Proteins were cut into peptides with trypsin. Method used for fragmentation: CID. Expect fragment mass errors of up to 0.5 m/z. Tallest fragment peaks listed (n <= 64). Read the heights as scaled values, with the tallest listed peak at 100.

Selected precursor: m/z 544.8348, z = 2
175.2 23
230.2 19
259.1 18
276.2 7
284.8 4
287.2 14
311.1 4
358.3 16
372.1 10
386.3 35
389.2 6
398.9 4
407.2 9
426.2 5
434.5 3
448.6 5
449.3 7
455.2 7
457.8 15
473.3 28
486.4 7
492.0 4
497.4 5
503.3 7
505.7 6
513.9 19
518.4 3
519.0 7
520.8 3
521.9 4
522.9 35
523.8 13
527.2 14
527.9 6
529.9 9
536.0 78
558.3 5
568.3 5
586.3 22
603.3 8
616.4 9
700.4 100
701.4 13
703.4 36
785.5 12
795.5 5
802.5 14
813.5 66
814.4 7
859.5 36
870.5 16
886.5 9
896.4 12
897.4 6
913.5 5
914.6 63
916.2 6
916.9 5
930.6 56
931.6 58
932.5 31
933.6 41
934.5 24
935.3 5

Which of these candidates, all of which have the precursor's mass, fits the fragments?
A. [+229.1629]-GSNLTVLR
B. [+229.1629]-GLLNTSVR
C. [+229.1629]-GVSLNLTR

Choose C, [+229.1629]-GVSLNLTR.

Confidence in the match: firm, 99%
Peak identities:
| m/z | ion |
|---|---|
| 175.2 | y1 |
| 276.2 | y2 |
| 389.2 | y3 |
| 503.3 | y4 |
| 616.4 | y5 |
| 703.4 | y6 |
| 802.5 | y7 |
| 287.2 | b1 |
| 386.3 | b2 |
| 473.3 | b3 |
| 586.3 | b4 |
| 700.4 | b5 |
| 813.5 | b6 |
| 914.6 | b7 |
| 372.1 | y3-17 |
| 455.2 | b3-18 |
| 568.3 | b4-18 |
| 795.5 | b6-18 |
| 358.3 | a2 |
| 259.1 | y2-17 or a1 |
| 785.5 | a6 or y7-17 |
| 536.0 | precursor-18^2 |
| 701.4 | b5 M+1 |
| 814.4 | b6 M+1 |